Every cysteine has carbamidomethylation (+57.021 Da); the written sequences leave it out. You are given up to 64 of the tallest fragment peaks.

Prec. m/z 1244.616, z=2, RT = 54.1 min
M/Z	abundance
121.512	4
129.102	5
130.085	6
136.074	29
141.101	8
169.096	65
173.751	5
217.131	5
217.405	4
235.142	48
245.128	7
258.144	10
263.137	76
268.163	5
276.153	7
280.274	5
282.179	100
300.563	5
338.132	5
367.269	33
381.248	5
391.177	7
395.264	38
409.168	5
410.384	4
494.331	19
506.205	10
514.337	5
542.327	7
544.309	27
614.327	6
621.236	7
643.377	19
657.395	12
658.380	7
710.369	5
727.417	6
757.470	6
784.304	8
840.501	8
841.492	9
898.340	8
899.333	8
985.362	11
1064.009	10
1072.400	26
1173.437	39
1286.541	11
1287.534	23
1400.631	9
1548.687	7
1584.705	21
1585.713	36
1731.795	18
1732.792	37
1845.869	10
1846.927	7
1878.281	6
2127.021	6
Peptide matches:
1. VYVPALIFGQLLTSSNYDDDEK via the M+1 peak, probability 85%
2. VYVPALIFGQ(deam)LLTSSNYDDDEK, probability 5%
Modified residues: none
Elemental formula: C113H171N25O38
Calculated monoisotopic mass: 2486.2217 Da
Matched intensity: 66%
Bond coverage: 14 of 21
Species: Homo sapiens
Measured neutral mass: 2487.217 Da (M+1 peak)
Order not fixed by the main ion series: V1-Y2, V3-L6, G9-L11, E21-K22
Peak assignments (first sequence):
282.179  PAL internal
263.137  b2
235.142  a2
1173.437  y10
395.264  PALI internal
1732.792  y15 iso1
1585.713  y14 iso1
136.074  immonium Y
1072.400  y9
1287.534  y11 iso1
1584.705  y14
643.377  b6
1731.795  y15
1286.541  y11
985.362  y8
258.144  y2-H2O
506.205  y4
784.304  y6
898.340  y7
621.236  y5
391.177  y3
542.327  PALIF internal
276.153  y2
245.128  b2-H2O
130.085  y1-NH3
381.248  VPAL internal
268.163  VPA internal
129.102  y1-H2O

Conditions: Organism(s): Homo sapiens. Experimental condition: material: primary proximal tubular epithelial cells; method: SILAC spike-in (heavy reference), Q Exactive. Which fragmentation method? HCD.